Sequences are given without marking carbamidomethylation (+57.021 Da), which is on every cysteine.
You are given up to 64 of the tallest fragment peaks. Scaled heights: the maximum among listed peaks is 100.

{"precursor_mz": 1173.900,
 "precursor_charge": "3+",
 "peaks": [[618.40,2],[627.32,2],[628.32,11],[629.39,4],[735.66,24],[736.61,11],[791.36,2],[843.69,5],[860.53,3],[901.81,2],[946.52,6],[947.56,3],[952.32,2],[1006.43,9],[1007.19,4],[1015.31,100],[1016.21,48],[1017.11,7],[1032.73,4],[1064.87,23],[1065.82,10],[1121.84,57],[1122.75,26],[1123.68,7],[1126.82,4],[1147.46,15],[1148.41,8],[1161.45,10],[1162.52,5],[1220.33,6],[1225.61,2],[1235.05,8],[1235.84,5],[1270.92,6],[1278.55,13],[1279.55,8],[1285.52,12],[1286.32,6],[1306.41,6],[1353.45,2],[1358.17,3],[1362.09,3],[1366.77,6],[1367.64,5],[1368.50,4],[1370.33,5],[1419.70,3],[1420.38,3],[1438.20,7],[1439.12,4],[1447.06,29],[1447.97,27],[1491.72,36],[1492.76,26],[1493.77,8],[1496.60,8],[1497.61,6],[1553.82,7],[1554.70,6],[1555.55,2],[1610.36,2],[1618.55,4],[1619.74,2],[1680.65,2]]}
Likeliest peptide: [+42.0106]-TAAENVCYTLINVPMDSEPPSEISLKNDLEK
Certainty: probable, 90%
Also possible: none
Molecular formula: C151H243N37O55S2
Monoisotopic mass: 3518.6797 Da
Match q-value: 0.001
Stretches of unproven order: T1-N5, T9-I11, P14-M15, S17-E18, P19-I23, S24-K26, N27-K31
Fragment ions:
618.40 → y5
946.52 → y8
735.66 → y13^2
843.69 → y15^2
1015.31 → y18^2
1064.87 → y19^2
1121.84 → y20^2
1285.52 → y23^2
1366.77 → y24^2
1447.06 → y25^2
1496.60 → y26^2
628.32 → b6
1278.55 → b11
1491.72 → b13
860.53 → b15^2
1147.46 → b10-H2O
629.39 → b6 M+1
947.56 → y8 M+1
1279.55 → b11 M+1
1492.76 → b13 M+1

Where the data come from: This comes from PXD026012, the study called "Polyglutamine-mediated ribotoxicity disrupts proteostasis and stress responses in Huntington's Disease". Species listed for the study: Homo sapiens and Mus musculus. Sample details: method: CID, ion trap MS/MS peak list (MaxQuant). The sample was digested using trypsin. Fragment masses are of low resolution, good to about 0.5 m/z.